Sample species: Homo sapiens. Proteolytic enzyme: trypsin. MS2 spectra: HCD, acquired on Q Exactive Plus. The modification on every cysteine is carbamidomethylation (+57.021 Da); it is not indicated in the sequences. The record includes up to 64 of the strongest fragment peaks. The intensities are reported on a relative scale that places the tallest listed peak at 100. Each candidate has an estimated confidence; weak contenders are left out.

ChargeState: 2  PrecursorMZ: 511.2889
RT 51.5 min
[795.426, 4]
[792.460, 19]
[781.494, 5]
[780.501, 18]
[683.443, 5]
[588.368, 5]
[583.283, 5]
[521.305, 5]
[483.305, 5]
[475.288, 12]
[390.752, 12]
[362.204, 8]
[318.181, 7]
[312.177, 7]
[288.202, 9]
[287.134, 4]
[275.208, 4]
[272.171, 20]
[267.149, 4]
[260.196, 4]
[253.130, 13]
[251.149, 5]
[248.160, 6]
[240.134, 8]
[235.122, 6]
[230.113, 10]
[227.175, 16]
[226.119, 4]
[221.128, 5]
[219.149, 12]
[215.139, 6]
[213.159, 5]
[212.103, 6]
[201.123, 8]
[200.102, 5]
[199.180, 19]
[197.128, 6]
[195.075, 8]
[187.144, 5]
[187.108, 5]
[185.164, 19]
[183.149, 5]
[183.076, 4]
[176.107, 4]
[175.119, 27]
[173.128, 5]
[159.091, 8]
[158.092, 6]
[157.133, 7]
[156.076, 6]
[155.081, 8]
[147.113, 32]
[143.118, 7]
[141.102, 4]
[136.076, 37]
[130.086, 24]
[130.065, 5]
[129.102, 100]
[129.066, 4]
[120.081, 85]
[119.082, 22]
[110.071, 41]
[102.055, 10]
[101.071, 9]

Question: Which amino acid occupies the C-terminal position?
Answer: Residue: lysine (K).

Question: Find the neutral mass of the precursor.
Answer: 1020.563 Da, obtained as 2 × (m/z − 1.00728).

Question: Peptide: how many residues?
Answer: A total of 9 residues.

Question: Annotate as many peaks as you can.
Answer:
y1 +K 147.113
y2 +T 248.160
y3 +N 362.204
y4 +L 475.288
y5 +I 588.368
y7 +GF 792.460
b2 +TQ 230.113
b3 +G 287.134
y1-H2O 129.102
y1-NH3 130.086
b2-H2O 212.103
GFI internal 318.181
imm. Q 101.071
imm. F 120.081

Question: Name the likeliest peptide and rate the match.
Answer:
1) TQGFILNTK (99%)

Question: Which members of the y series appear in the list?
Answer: y1, y2, y3, y4, y5 and y7.

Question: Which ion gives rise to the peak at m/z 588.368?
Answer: For m/z 588.368, the assignment is y5: the last 5 residues (ILNTK), charge 1+.

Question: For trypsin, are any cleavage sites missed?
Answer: It has none.

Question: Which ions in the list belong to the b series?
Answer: b2 and b3.